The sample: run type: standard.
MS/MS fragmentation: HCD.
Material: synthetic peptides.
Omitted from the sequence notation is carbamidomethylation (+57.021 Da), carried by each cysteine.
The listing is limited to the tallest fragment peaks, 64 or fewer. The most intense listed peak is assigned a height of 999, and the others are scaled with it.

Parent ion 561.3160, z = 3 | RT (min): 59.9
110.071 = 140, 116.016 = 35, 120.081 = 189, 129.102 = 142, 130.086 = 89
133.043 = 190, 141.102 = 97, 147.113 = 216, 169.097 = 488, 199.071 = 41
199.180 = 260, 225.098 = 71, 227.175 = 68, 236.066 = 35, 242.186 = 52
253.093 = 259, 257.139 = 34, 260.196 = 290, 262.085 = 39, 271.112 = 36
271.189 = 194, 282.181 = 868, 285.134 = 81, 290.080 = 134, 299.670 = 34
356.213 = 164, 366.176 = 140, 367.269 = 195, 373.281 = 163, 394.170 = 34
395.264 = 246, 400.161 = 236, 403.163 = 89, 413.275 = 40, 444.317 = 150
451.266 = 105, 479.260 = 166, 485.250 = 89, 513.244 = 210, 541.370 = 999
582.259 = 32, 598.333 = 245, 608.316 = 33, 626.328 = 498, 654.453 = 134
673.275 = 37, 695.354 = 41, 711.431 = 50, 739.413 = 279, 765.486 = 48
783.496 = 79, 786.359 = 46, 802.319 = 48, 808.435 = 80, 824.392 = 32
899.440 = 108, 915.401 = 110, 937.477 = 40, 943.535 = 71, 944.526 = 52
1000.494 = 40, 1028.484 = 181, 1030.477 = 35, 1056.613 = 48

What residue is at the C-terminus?
Lysine, i.e. K.

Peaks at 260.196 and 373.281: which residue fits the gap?
The observed gap, 113.085, agrees with the residue mass of leucine or isoleucine (L/I), 113.084.

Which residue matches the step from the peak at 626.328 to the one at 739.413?
The difference is 113.085, which corresponds to leucine or isoleucine (L/I), residue mass 113.084.

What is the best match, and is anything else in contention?
LLDHFICELPALLK
Est. probability: 99%

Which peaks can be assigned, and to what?
110.07 (Imm-H), 120.08 (Imm-F), 129.10 (y1-H2O), 130.09 (y1-NH3), 133.04 (Imm-C(cam)), 141.10 (internal PA-CO), 147.11 (y1), 169.10 (internal PA), 199.18 (a2), 225.10 (internal DH-CO), 227.18 (b2), 242.19 (y2-H2O), 253.09 (internal DH), 257.14 (internal HF-CO), 260.20 (y2), 262.09 (internal CE-CO), 271.19 (y5^2), 282.18 (internal LPA), 285.13 (internal HF), 290.08 (internal CE), 366.18 (internal LDH), 373.28 (y3), 395.26 (internal LPAL), 400.16 (internal DHF), 403.16 (internal ICE), 444.32 (y4), 451.27 (a4), 479.26 (b4), 513.24 (internal LDHF), 541.37 (y5), 598.33 (a5), 608.32 (b5-H2O), 626.33 (b5), 654.45 (y6), 739.41 (b6), 765.49 (y7-H2O), 783.50 (y7), 899.44 (b7), 1000.49 (a8), 1028.48 (b8), 1056.61 (y9)

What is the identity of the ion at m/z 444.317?
Peak at m/z 444.317, assigned y4: the last 4 residues (ALLK), charge 1+.